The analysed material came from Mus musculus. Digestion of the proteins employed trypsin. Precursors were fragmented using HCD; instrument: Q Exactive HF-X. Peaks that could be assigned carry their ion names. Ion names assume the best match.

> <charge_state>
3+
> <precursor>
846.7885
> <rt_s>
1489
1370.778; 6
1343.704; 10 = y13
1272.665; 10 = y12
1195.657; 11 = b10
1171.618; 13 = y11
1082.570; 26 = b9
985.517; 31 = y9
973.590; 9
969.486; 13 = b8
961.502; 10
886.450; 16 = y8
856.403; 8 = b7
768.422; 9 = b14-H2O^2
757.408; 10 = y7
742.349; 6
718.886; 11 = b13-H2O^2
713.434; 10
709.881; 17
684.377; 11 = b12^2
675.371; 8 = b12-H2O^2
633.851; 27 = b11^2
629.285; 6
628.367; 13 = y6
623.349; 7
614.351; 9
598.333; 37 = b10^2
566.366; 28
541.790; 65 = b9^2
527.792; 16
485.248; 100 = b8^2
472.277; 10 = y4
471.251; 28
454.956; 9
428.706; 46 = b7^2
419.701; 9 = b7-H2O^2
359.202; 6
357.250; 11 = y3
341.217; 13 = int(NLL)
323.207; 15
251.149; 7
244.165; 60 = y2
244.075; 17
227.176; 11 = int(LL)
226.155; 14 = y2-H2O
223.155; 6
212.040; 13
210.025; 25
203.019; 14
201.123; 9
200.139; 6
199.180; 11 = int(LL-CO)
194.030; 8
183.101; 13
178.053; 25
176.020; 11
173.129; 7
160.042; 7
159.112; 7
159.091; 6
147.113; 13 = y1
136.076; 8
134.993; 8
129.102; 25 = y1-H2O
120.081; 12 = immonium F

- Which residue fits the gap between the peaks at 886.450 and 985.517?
  The match is valine (V): gap 99.067, residue mass 99.068.

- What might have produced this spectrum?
  FRAHETNLLIATSVVEEGVDIPK
Certainty: firm

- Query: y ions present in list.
  y1, y2, y3, y4, y6, y7, y8, y9, y11, y12 and y13.

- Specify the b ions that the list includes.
  b7, b8, b9, b10, b11 and b12.